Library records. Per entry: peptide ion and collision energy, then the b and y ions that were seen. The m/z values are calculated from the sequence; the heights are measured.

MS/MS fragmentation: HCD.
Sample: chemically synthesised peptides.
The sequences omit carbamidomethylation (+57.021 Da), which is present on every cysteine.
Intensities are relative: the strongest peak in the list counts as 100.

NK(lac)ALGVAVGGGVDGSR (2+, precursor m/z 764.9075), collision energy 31
* [175.119,100.0] "y1"
* [315.166,88.1] "b2"
* [319.172,19.5] "y3"
* [386.203,67.1] "b3"
* [434.199,75.0] "y4"
* [470.267,7.7] "b10(2+)"
* [487.257,25.1] "y11(2+)"
* [556.309,1.0] "b5"
* [572.309,1.2] "y13(2+)"
* [590.289,0.9] "y6"
* [634.336,5.6] "b14(2+)"
* [647.311,16.2] "y7"
* [655.377,6.5] "b6"
* [704.332,51.4] "y8"
* [803.401,25.9] "y9"
* [874.438,30.7] "y10"
* [973.506,15.2] "y11"
* [1030.528,54.8] "y12"
* [1143.612,27.4] "y13"
* [1214.649,30.1] "y14"
* [1354.696,2.2] "b15"
* [1414.765,2.1] "y15"

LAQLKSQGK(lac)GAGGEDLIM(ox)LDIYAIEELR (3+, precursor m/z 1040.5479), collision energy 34
* [175.119,100.0] "y1"
* [185.128,11.9] "b2"
* [313.187,11.4] "b3"
* [417.246,30.0] "y3"
* [546.288,21.4] "y4"
* [893.473,26.4] "y7"
* [1047.525,100.0] "y19(2+)"
* [1147.583,59.2] "y20(2+)"

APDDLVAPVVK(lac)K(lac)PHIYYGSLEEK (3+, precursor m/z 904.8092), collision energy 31
* [147.113,27.2] "y1"
* [169.097,31.6] "b2"
* [203.103,4.3] "y3(2+)"
* [276.155,30.8] "y2"
* [284.124,18.3] "b3"
* [399.151,76.2] "b4"
* [405.198,13.4] "y3"
* [413.203,21.3] "y7(2+)"
* [512.235,70.2] "b5"
* [518.282,8.6] "y4"
* [589.327,0.9] "b11(2+)"
* [611.304,53.5] "b6"
* [662.336,16.6] "y6"
* [668.333,5.9] "y11(2+)"
* [682.341,27.9] "b7"
* [689.385,1.5] "b12(2+)"
* [825.399,7.4] "y7"
* [868.449,6.2] "y13(2+)"
* [917.983,19.4] "y14(2+)"
* [977.530,0.5] "b10"
* [988.462,30.7] "y8"
* [1016.044,87.9] "y16(2+)"
* [1051.562,26.1] "y17(2+)"
* [1101.096,29.9] "y18(2+)"
* [1101.546,41.6] "y9"
* [1157.638,3.4] "y19(2+)"
* [1238.605,9.0] "y10"
* [1335.658,100.0] "y11"
* [1535.774,11.8] "y12"
* [1724.958,1.2] "b15"
* [1735.890,7.0] "y13"
* [1834.958,12.5] "y14"
* [1934.027,0.7] "y15"

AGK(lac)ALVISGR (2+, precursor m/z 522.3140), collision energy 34
* [129.066,4.2] "b2"
* [175.119,14.9] "y1"
* [232.140,4.5] "y2"
* [319.172,19.6] "y3"
* [329.182,79.2] "b3"
* [400.219,19.3] "b4"
* [432.257,42.2] "y4"
* [458.285,2.9] "y8(2+)"
* [513.303,9.3] "b5"
* [531.325,59.9] "y5"
* [612.372,3.1] "b6"
* [644.409,70.8] "y6"
* [715.446,100.0] "y7"
* [915.562,5.5] "y8"
* [972.584,1.3] "y9"

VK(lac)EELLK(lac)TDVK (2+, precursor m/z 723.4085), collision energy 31
* [147.113,31.5] "y1"
* [246.181,19.7] "y2"
* [300.192,30.8] "b2"
* [361.208,5.9] "y3"
* [429.234,100.0] "b3"
* [462.256,9.6] "y4"
* [492.784,0.7] "b7(2+)"
* [543.308,7.3] "b8(2+)"
* [558.277,5.8] "b4"
* [650.356,2.8] "b10(2+)"
* [662.372,10.6] "y5"
* [671.361,2.2] "b5"
* [673.874,3.8] "y10(2+)"
* [775.456,12.2] "y6"
* [888.540,8.1] "y7"
* [984.561,3.3] "b7"
* [1017.583,7.1] "y8"
* [1146.625,27.8] "y9"
* [1200.636,0.2] "b9"
* [1299.704,0.2] "b10"
* [1346.741,3.4] "y10"

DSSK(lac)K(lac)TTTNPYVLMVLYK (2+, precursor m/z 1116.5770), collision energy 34
* [147.113,63.1] "y1"
* [203.066,24.3] "b2"
* [310.176,94.1] "y2"
* [423.260,79.9] "y3"
* [490.214,20.9] "b4"
* [522.329,49.5] "y4"
* [653.369,54.7] "y5"
* [690.330,25.7] "b5"
* [766.453,75.7] "y6"
* [865.522,14.2] "y7"
* [1125.638,100.0] "y9"
* [1239.681,26.2] "y10"
* [1340.728,17.7] "y11"
* [1441.776,36.7] "y12"
* [1542.824,50.3] "y13"